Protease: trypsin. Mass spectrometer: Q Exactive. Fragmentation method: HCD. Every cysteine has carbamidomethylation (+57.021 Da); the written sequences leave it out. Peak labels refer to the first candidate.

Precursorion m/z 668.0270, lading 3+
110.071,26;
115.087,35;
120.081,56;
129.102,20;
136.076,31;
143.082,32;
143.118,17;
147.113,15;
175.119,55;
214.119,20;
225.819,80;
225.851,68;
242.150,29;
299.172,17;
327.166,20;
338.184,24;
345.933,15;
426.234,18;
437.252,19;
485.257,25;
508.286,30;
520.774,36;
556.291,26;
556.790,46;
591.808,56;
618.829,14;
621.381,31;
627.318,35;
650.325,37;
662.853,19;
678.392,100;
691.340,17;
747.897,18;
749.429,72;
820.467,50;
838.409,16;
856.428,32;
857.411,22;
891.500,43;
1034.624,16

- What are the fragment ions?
  115.087  int AA-CO
136.076  Y immonium
143.082  int AA
175.119  y1
214.119  int AAA
242.150  int GIA
299.172  a4
327.166  b4
338.184  y2
426.234  b5
437.252  y3
508.286  y4
678.392  y6
749.429  y7
820.467  y8
838.409  b11-H2O
891.500  y9

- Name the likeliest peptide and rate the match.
  PGTAVGATGSGIAAAAAGLAVYR - 99%

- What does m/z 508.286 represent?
  m/z 508.286 is labelled y4, which refers to the last 4 residues (AVYR), charge 1+.

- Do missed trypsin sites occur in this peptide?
  Count: 0.

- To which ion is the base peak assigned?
  Peak m/z 678.392 -> y6: the last 6 residues (GLAVYR), charge 1+.

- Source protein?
  SWI/SNF complex subunit SMARCC1 (SMARCC1, Q92922), residues 10 to 32.